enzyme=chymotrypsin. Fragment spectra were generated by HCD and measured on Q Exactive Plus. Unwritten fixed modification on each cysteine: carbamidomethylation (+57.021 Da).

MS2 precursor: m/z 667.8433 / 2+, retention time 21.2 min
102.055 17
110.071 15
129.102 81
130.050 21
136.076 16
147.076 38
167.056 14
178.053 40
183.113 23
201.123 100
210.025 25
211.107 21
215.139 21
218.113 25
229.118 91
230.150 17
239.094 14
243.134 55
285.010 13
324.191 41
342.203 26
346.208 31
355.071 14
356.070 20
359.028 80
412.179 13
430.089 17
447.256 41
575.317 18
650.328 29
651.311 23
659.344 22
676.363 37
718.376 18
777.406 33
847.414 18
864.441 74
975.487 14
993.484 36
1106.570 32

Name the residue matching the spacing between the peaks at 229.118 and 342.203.
Peak-to-peak difference 113.085; matches leucine or isoleucine (L/I), residue mass 113.084.

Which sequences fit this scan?
EVLESTTQTKAQ
How sure: 99%
Could also be: -

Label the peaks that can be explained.
102.055 (a1), 130.050 (y1-NH3), 147.076 (y1), 201.123 (a2), 211.107 (b2-H2O), 215.139 (int LE-CO), 218.113 (y2), 229.118 (b2), 230.150 (int TK), 243.134 (int LE), 324.191 (b3-H2O), 342.203 (b3), 346.208 (y3), 447.256 (y4), 575.317 (y5), 676.363 (y6), 777.406 (y7), 847.414 (y8-NH3), 864.441 (y8), 993.484 (y9), 1106.570 (y10)

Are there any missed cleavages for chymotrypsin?
Missed cleavage count: 1; located after L3.

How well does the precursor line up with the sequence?
Referenced to the computed m/z of 667.8435, the error is -0.4 ppm.

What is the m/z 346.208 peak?
Peak at m/z 346.208, assigned y3: the last 3 residues (KAQ), charge 1+.